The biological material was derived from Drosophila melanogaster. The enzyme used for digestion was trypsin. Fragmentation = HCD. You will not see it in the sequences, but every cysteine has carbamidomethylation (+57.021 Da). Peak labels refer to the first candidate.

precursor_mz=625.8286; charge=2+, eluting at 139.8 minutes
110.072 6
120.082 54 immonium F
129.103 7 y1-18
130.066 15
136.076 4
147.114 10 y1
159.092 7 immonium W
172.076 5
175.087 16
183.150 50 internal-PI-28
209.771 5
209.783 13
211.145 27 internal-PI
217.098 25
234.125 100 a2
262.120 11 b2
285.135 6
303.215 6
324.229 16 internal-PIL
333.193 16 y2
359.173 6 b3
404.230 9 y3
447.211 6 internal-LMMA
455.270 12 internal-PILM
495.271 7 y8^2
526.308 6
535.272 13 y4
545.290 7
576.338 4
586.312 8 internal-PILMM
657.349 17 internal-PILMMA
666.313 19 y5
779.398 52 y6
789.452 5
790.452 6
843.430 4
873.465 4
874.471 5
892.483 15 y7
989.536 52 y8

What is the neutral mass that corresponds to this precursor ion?
1249.643 Da, found by subtracting 1.00728 from the m/z and multiplying the difference by 2.

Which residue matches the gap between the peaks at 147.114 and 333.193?
With a residue mass of 186.079, tryptophan (W) matches the gap of 186.079.

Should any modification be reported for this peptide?
No modifications to list.

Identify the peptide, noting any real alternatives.
NFPILMMAWK
Match confidence: 0.99

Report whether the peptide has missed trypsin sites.
No.